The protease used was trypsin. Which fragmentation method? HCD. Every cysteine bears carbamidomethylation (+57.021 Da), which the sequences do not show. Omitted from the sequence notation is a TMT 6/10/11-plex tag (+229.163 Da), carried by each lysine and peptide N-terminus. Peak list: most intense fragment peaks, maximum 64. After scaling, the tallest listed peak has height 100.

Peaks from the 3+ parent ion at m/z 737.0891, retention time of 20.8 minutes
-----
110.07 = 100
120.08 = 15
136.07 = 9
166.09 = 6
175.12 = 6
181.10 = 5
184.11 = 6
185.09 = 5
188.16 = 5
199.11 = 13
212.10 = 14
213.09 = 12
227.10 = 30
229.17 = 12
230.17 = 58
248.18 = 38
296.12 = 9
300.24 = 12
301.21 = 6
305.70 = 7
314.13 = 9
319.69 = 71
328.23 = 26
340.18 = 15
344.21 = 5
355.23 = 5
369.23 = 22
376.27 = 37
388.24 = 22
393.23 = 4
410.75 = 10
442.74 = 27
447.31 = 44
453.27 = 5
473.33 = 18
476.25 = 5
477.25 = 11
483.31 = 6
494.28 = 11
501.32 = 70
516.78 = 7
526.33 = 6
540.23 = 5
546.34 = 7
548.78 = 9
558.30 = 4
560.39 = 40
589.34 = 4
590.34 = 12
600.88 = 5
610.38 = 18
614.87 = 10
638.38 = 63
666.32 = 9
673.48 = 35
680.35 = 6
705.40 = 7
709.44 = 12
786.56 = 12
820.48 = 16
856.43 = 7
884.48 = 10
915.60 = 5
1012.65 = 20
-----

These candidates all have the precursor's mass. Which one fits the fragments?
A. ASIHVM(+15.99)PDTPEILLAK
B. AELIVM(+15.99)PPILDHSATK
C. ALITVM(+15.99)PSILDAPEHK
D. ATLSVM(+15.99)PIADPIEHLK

Choice A (ASIHVM(+15.99)PDTPEILLAK). How many b and y ions does each candidate match? 17 for A, 2 for B, 2 for C and 3 for D.

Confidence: 0.99
Assignments: 110.07 (imm. H); 319.69 (b4 2+); 501.32 (b3); 638.38 (b4); 230.17 (cleaved tag); 447.31 (y2); 560.39 (y3); 376.27 (y1); 673.48 (y4); 227.10 (internal PE); 442.74 (b6 2+); 388.24 (b2); 369.23 (b5 2+); 1012.65 (y7); 610.38 (a4); 473.33 (a3); 820.48 (b6-CH4SO); 340.18 (internal PEI); 199.11 (internal TP); 213.09 (internal PD); 786.56 (y5); 614.87 (y9 2+); 884.48 (b6); 296.12 (internal PDT-H2O); 314.13 (internal PDT); 548.78 (b8 2+); 483.31 (b3-H2O); 301.21 (b1); 915.60 (y6); 185.09 (internal PD-CO); 453.27 (internal PEIL); 540.23 (internal PDTPE); 181.10 (internal TP-H2O)